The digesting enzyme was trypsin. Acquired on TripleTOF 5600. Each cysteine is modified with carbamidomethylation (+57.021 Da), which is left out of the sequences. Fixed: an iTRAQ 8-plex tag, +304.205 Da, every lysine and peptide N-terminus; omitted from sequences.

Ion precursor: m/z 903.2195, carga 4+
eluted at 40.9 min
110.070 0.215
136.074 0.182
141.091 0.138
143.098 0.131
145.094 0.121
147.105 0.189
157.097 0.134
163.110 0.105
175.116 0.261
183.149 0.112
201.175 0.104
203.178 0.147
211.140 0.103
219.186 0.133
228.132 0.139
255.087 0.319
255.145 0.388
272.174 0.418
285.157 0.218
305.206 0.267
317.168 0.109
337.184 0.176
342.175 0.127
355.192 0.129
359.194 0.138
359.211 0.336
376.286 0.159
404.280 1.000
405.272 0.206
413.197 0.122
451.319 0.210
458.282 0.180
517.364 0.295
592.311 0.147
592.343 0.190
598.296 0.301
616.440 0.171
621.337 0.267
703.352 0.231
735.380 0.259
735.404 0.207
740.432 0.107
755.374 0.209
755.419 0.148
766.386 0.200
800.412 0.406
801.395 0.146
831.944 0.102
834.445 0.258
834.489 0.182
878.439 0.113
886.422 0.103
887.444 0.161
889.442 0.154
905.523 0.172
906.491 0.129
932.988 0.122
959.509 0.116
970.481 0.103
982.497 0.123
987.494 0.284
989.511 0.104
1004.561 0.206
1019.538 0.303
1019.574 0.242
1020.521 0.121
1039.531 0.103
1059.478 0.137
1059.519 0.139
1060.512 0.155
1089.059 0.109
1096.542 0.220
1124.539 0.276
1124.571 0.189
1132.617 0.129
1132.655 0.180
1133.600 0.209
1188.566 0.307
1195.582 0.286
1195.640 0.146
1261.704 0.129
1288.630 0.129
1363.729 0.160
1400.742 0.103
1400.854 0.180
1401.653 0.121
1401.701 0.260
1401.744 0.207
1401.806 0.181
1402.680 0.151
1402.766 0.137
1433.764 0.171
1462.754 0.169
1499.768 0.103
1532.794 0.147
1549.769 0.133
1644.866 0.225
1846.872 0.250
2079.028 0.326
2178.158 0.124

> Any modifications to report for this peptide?
Reportable modification: yes; deamidation on N14.

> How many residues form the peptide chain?
Residue count: 32.

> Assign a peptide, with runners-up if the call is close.
SAEYMTHAPLGSLN(deam)SVGGVATEINAVNYVSPR 0.98

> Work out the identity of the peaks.
175.116: y1
272.174: y2
359.211: y3
458.282: y4
621.337: y5
735.380: y6
834.445: y7
1019.538: y9
1132.617: y10
1433.764: y13
1532.794: y14
755.374: b4
886.422: b5
987.494: b6
1124.539: b7
1195.582: b8
598.296: b8(2+)
703.352: b10(2+)
1462.754: b11
1549.769: b12
831.944: b13(2+)
889.442: b14(2+)
982.497: b16(2+)
1039.531: b18(2+)
1089.059: b19(2+)
1124.571: b20(2+)
255.145: y2-NH3
342.175: y3-NH3
359.194: y6-H2O(2+)
766.386: b12-H2O(2+)
1644.866: b13-H2O
1846.872: b15-H2O
1096.542: a7
285.157: int. NAV
110.070: immonium H
136.074: immonium Y

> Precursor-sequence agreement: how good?
The m/z should be 903.2095 in theory, so the error is +11.1 ppm.

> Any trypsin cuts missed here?
None present.

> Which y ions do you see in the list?
y1, y2, y3, y4, y5, y6, y7, y9, y10, y13 and y14.

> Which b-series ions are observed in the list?
b4, b5, b6, b7, b8, b10, b11, b12, b13, b14, b16, b18, b19 and b20.